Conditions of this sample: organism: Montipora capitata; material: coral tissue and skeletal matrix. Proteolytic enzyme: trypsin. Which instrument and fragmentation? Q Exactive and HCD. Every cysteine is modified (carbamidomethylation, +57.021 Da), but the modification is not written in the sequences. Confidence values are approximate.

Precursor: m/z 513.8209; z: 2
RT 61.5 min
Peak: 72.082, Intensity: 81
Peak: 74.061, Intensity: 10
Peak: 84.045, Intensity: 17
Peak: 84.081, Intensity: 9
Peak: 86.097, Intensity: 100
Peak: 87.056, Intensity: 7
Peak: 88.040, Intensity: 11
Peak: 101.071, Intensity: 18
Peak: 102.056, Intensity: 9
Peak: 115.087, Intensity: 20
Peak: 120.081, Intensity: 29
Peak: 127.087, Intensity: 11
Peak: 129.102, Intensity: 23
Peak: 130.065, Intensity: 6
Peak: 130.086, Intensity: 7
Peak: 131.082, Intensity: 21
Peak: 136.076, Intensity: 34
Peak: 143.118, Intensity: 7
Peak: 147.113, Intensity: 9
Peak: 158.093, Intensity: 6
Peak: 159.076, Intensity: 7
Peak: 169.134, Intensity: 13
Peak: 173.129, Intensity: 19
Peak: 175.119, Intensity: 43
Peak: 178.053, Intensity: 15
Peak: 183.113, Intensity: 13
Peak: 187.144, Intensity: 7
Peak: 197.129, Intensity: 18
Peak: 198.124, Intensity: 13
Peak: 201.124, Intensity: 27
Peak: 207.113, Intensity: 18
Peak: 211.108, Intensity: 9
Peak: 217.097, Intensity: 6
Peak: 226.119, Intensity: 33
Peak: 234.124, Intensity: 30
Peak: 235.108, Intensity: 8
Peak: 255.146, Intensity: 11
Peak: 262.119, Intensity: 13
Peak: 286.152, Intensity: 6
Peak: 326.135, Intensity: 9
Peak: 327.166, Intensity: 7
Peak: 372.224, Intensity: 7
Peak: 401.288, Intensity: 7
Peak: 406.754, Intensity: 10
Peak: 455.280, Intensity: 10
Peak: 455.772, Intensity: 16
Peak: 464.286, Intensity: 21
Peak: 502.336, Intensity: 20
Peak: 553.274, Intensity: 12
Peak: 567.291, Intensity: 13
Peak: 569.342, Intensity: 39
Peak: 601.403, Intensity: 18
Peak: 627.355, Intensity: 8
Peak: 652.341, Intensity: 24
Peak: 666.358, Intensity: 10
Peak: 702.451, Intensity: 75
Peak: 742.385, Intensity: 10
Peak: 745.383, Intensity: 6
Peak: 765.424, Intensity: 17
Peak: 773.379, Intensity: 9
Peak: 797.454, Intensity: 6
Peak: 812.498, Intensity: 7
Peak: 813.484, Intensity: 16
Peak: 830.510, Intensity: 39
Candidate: VPQTVTLIR
Confidence in the match: 0.99
Modifications: none | Chemical formula: C46H83N13O13 | Precursor error: +3.8 ppm | Matched intensity: 57% | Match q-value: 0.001
Ions assigned:
Peak: 72.082, Intensity: 81 <imm. V>
Peak: 74.061, Intensity: 10 <imm. T>
Peak: 84.045, Intensity: 17 <imm. Q-NH3>
Peak: 84.081, Intensity: 9 <none>
Peak: 86.097, Intensity: 100 <imm. L/I>
Peak: 87.056, Intensity: 7 <none>
Peak: 88.040, Intensity: 11 <none>
Peak: 101.071, Intensity: 18 <imm. Q>
Peak: 102.056, Intensity: 9 <none>
Peak: 115.087, Intensity: 20 <none>
Peak: 120.081, Intensity: 29 <none>
Peak: 127.087, Intensity: 11 <none>
Peak: 129.102, Intensity: 23 <none>
Peak: 130.065, Intensity: 6 <none>
Peak: 130.086, Intensity: 7 <none>
Peak: 131.082, Intensity: 21 <none>
Peak: 136.076, Intensity: 34 <none>
Peak: 143.118, Intensity: 7 <none>
Peak: 147.113, Intensity: 9 <none>
Peak: 158.093, Intensity: 6 <y1-NH3>
Peak: 159.076, Intensity: 7 <none>
Peak: 169.134, Intensity: 13 <a2>
Peak: 173.129, Intensity: 19 <int. TV-CO>
Peak: 175.119, Intensity: 43 <y1>
Peak: 178.053, Intensity: 15 <none>
Peak: 183.113, Intensity: 13 <int. TV-H2O>
Peak: 187.144, Intensity: 7 <none>
Peak: 197.129, Intensity: 18 <b2>
Peak: 198.124, Intensity: 13 <int. PQ-CO>
Peak: 201.124, Intensity: 27 <int. TV>
Peak: 207.113, Intensity: 18 <none>
Peak: 211.108, Intensity: 9 <none>
Peak: 217.097, Intensity: 6 <none>
Peak: 226.119, Intensity: 33 <int. PQ>
Peak: 234.124, Intensity: 30 <none>
Peak: 235.108, Intensity: 8 <none>
Peak: 255.146, Intensity: 11 <none>
Peak: 262.119, Intensity: 13 <none>
Peak: 286.152, Intensity: 6 <none>
Peak: 326.135, Intensity: 9 <none>
Peak: 327.166, Intensity: 7 <int. PQT>
Peak: 372.224, Intensity: 7 <none>
Peak: 401.288, Intensity: 7 <y3>
Peak: 406.754, Intensity: 10 <y7-H2O 2+>
Peak: 455.280, Intensity: 10 <y8-H2O 2+>
Peak: 455.772, Intensity: 16 <y8-NH3 2+>
Peak: 464.286, Intensity: 21 <y8 2+>
Peak: 502.336, Intensity: 20 <y4>
Peak: 553.274, Intensity: 12 <none>
Peak: 567.291, Intensity: 13 <none>
Peak: 569.342, Intensity: 39 <none>
Peak: 601.403, Intensity: 18 <y5>
Peak: 627.355, Intensity: 8 <none>
Peak: 652.341, Intensity: 24 <none>
Peak: 666.358, Intensity: 10 <none>
Peak: 702.451, Intensity: 75 <y6>
Peak: 742.385, Intensity: 10 <none>
Peak: 745.383, Intensity: 6 <none>
Peak: 765.424, Intensity: 17 <none>
Peak: 773.379, Intensity: 9 <none>
Peak: 797.454, Intensity: 6 <none>
Peak: 812.498, Intensity: 7 <y7-H2O>
Peak: 813.484, Intensity: 16 <y7-NH3>
Peak: 830.510, Intensity: 39 <y7>